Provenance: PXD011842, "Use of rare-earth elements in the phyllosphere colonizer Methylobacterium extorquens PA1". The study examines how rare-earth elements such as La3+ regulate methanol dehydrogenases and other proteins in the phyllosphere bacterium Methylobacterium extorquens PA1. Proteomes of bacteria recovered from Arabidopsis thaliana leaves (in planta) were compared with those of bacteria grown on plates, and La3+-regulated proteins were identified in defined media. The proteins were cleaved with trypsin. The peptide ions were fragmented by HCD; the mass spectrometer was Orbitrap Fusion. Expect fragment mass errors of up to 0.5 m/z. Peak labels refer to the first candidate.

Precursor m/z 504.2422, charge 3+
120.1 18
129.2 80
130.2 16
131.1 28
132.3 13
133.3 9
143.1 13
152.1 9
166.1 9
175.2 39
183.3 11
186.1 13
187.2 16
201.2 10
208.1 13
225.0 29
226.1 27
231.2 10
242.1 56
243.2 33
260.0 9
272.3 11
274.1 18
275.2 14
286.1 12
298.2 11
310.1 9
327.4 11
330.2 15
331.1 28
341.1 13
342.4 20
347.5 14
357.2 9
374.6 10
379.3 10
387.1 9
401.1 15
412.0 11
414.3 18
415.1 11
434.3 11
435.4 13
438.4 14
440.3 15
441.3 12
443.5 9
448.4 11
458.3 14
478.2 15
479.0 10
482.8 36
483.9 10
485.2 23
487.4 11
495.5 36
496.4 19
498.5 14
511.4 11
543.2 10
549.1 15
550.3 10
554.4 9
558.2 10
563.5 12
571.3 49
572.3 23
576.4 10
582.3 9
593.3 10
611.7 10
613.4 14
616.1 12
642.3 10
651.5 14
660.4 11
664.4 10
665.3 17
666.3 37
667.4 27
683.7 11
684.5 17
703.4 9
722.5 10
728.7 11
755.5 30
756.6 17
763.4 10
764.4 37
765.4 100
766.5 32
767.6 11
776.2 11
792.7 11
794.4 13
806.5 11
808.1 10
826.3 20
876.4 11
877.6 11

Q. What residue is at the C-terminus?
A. R, arginine.

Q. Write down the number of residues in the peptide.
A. Residue count: 13.

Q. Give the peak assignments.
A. immonium F at 120.1; y1 at 175.2; b2-H2O at 242.1; b2 at 260.0; y2 at 274.1; y3 at 331.1; b3 at 357.2; y4 at 478.2; b4 at 485.2; y5 at 549.1

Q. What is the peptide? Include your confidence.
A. {"KMPQSFDQAM[Oxidation]GVR": "99%"}

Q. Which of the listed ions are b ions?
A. b2, b3 and b4.

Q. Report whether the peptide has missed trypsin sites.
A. Uncut after K1; total 1.